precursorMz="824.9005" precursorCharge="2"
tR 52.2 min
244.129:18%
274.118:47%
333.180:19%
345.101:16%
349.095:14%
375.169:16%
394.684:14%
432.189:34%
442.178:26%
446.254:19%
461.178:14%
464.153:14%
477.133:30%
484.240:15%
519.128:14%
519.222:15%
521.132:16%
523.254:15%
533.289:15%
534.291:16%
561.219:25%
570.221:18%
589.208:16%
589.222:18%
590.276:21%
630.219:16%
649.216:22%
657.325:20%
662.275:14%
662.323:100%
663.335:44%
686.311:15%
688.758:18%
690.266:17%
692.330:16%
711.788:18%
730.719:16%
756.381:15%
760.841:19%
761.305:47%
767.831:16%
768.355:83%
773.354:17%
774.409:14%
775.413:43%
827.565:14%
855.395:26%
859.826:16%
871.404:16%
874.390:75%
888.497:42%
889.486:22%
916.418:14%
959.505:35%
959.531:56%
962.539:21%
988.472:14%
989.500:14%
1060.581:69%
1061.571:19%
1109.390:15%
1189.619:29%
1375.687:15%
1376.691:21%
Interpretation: IC[Carbamidomethyl]GEETALIESIEGK
Reliability: high, 99%
PTMs: carbamidomethylation on C2
Intensity explained: 48%
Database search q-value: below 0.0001
Peak annotations: 662.323 y6, 768.355 y14^2, 874.390 b8, 1060.581 y10, 959.531 y9, 274.118 b2, 761.305 b7, 775.413 y7, 888.497 y8, 1189.619 y11, 442.178 b4-H2O, 1376.691 y13 isotope, 446.254 y4, 333.180 y3, 589.222 b5, 690.266 b6, 1375.687 y13, 533.289 y5, 662.275 a6

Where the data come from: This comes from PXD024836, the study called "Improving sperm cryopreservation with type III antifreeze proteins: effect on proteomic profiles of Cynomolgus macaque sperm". Experimental condition: organism: Macaca fascicularis; material: sperm. For digestion, trypsin was used. MS used: timsTOF Pro.